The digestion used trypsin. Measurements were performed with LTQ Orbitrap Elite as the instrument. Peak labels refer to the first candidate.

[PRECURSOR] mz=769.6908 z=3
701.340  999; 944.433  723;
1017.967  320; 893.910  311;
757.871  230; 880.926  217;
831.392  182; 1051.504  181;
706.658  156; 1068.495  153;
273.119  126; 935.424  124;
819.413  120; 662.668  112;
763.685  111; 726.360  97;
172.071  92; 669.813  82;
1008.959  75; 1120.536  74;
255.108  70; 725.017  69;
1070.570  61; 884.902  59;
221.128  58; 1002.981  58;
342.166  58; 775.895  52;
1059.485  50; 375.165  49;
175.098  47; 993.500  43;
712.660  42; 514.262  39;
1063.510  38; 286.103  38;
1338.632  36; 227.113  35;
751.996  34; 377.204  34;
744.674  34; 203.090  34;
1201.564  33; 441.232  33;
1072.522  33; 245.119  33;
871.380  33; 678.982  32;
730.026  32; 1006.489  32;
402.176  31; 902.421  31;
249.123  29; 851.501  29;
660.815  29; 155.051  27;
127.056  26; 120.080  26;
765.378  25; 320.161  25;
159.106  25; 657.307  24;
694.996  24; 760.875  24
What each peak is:
y(3)	377.20
y(4)	514.26
y(7)	902.42
y(9)	1072.52
y(10)	1201.56
y(11)	1338.63
y(11)(2+)	669.81
y(12)(2+)	726.36
y(13)(2+)	775.90
y(14)(2+)	819.41
y(15)(2+)	893.91
y(16)(2+)	944.43
y(17)(2+)	1017.97
y(17)(3+)	678.98
y(18)(2+)	1068.50
y(18)(3+)	712.66
b(2)	172.07
b(3)	273.12
y(4)-NH3(2+)	249.12
y(11)-H2O(2+)	660.82
y(15)-H2O(2+)	884.90
y(16)-H2O(2+)	935.42
y(17)-H2O(2+)	1008.96
y(18)-H2O(2+)	1059.49
b(3)-H2O	255.11
b(4)-H2O	402.18
precursor-H2O(3+)	763.69
imm. F	120.08
Peptide: GNTFTC[Methylthio]SVLHEGLHNHHTEK
Match confidence: 0.90
Close rivals: none
Molecular formula: C97H147N31O31S2
Monoisotopic mass: 2306.0321 Da
Backbone bonds with an ion: 13 of 19
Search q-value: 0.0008
Order not shown by the fragments: G1-N2, G12-L13, H14-H16, T18-K20